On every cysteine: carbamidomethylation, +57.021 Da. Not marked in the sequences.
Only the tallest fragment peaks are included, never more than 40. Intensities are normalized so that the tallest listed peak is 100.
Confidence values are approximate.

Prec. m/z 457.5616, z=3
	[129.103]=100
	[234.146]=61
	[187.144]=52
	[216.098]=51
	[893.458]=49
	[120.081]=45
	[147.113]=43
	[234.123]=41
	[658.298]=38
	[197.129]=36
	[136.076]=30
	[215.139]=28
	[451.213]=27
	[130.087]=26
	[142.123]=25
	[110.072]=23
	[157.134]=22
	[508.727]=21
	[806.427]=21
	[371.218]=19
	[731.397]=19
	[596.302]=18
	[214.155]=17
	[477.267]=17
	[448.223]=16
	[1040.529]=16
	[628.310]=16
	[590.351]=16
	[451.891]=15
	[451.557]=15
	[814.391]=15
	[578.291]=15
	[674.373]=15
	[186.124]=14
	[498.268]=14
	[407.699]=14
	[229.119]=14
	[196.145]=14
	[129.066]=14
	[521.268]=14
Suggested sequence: QLLDSGVCHVDK
Chance of being right: 99%
Elemental formula: C57H95N17O20S; Mass error: -2.2 ppm; Explained intensity: 36%; Taxon: Mus musculus; Measured neutral mass: 1369.663 Da
Fragment assignments:
  147.11 y1+
  498.27 y4+
  658.30 y5+
  814.39 y7+
  407.70 y7++
  451.21 y8++
  508.73 y9++
  129.10 y1-H2O+
  130.09 y1-NH3+
  596.30 b6-H2O+
  214.16 a2+
  451.56 precursor-H2O+++
  451.89 precursor-NH3+++
  110.07 H immonium
Looks chimeric with: ITNFSTDIKDSK (3+), giving b2+ 215.14, y2+ 234.15, y4+ 477.27, y5+ 590.35, y7+ 806.43, y8+ 893.46, y9+ 1040.53

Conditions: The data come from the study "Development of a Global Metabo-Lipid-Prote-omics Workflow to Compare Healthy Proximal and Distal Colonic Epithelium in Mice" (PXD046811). In terms of species, the sample is from Mus musculus. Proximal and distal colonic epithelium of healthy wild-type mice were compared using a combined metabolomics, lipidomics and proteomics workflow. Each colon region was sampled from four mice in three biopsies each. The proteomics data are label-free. Recorded for this sample: genotype: wild type; health: healthy. Digested with trypsin. Run on Q Exactive HF-X, fragmented with HCD.